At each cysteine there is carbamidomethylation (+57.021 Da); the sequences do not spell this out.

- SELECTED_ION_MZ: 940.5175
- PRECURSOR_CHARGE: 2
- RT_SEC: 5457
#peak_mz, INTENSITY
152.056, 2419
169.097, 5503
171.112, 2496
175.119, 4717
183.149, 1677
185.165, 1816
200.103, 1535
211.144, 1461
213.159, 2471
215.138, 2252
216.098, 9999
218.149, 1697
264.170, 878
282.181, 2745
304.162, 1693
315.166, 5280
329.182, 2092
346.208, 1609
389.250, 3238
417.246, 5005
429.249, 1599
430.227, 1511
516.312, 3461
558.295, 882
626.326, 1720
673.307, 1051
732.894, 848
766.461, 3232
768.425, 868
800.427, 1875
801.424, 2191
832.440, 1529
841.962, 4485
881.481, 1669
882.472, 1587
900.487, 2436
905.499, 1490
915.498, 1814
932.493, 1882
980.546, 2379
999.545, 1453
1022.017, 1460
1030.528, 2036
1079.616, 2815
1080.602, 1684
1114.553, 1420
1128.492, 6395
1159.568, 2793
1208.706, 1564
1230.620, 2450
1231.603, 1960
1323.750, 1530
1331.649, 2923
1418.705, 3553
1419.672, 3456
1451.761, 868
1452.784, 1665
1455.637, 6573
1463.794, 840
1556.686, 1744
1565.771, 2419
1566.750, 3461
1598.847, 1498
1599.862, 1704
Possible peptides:
  APIFEDKVVDHIVAQAK 0.99
Elemental formula: C86H138N22O25; Bonds covered: 14 of 16; Observed mass: 1879.020 Da; Order not fixed by the main ion series: A1-P2, A16-K17
Identified fragments: 169.10: b2, 417.25: y4, 516.31: y5, 766.46: y7, 1079.62: y10, 282.18: b3, 900.49: b8, 980.55: y9, 801.42: b7, 329.18: y3-NH3, 626.33: b11 2+, 1599.86: y14 M+1, 218.15: y2, 881.48: y8, 346.21: y3, 429.25: b4, 882.47: b8-H2O, 1598.85: y14, 999.55: b9, 673.31: b6, 558.30: b5, 264.17: b3-H2O, 1451.76: y13, 1463.79: b13

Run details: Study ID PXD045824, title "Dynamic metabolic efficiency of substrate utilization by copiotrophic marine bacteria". Species listed for the study: Alteromonas macleodii and Ruegeria pomeroyi DSS-3. Experimental condition: strain: DSS-3; material: cells; medium: glucose + acetate. Proteins were proteolysed with trypsin. Data were collected on Orbitrap Fusion.